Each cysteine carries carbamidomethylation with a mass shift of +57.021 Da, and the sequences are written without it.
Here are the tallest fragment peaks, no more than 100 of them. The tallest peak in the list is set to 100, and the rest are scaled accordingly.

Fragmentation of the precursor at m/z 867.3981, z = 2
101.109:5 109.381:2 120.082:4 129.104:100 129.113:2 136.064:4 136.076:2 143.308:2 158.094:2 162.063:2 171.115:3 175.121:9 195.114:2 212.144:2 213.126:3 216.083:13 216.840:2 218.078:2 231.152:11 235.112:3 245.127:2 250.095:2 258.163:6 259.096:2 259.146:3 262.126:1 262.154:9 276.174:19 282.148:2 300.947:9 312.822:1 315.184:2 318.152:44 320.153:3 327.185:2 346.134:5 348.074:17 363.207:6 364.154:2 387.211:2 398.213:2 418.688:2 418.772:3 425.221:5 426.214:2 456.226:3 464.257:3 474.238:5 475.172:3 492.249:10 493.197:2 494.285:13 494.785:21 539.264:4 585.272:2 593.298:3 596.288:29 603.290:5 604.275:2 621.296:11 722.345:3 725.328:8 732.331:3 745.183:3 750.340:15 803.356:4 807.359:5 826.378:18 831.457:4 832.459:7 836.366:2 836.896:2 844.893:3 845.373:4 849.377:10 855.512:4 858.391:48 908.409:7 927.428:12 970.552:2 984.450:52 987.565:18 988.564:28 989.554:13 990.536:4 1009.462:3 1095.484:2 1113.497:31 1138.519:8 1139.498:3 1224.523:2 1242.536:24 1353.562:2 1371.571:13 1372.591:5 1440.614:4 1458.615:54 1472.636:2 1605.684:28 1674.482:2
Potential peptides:
  KFSEEEGTTEGNYSR 99%
Elemental formula: C72H108N20O30; Calculated monoisotopic mass: 1732.7540 Da; Share of listed intensity explained: 55%; Bond coverage: 14 of 14
Marked peaks:
ion	m/z
y1+	175.12
y2+	262.15
y3+	425.22
y4+	539.26
y5+	596.29
y6+	725.33
y7+	826.38
y8+	927.43
y9+	984.45
y10+	1113.50
y11+	1242.54
y12+	1371.57
y13+	1458.62
y14+	1605.68
b2+	276.17
b3+	363.21
b4+	492.25
b5+	621.30
b6+	750.34
b7+	807.36
b8+	908.41
b9+	1009.46
b13+	1472.64
y1-NH3+	158.09
y2-NH3+	245.13
y10-H2O+	1095.48
y11-H2O+	1224.52
y12-H2O+	1353.56
y13-H2O+	1440.61
b2-H2O+	258.16
b2-NH3+	259.15
b4-H2O+	474.24
b5-H2O+	603.29
b5-NH3+	604.28
b6-H2O+	732.33
a1+	101.11
a4+	464.26
a5+	593.30
a6+	722.35
precursor-H2O++	858.39
int(FS)	235.11
int(EE)	259.10
int(FSE)	364.15
int(SEEE)	475.17
int(FSEE)	493.20
immonium F	120.08
immonium Y	136.08

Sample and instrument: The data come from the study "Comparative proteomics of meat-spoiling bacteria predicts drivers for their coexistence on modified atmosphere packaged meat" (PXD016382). Sample conditions: material: bacterial cells; medium: meat simulation medium; time: exponential growth phase. Peptides were produced with trypsin as the protease. The spectra come from Q Exactive HF-X, and fragmentation was by HCD.